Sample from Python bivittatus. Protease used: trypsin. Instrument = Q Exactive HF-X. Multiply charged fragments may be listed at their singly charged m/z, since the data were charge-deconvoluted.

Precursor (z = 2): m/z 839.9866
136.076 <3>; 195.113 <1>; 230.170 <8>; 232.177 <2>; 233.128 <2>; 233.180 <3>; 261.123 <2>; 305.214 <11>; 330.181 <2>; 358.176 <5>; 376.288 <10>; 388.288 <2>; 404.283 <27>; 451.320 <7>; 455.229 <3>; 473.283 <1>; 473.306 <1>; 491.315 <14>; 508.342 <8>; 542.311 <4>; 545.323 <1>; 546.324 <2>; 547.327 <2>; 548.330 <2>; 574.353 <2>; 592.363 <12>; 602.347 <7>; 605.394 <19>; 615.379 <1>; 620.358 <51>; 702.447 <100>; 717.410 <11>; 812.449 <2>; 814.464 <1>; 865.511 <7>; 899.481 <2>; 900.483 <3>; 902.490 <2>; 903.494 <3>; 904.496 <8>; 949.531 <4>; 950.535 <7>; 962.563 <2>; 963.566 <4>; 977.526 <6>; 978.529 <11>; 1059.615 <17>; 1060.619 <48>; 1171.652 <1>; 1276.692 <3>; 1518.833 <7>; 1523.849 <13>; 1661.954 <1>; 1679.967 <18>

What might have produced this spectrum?
1. (+304.21)-VSEPPYPPGK(+304.21) (prob. 0.99)

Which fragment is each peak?
y1: 451.320
y2: 508.342
y3: 605.394
y4: 702.447
y5: 865.511
y6: 962.563
y7: 1059.615
b1: 404.283
b2: 491.315
b3: 620.358
b4: 717.410
b5: 814.464
b6: 977.526
b2-H2O: 473.306
b3-H2O: 602.347
a1: 376.288
a3: 592.363
a6: 949.531
internal PP: 195.113
internal PY-CO: 233.128
internal PY: 261.123
internal PPY: 358.176
internal PPYP: 455.229
imm(Y): 136.076
cleaved tag: 305.214

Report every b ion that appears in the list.
b1, b2, b3, b4, b5 and b6.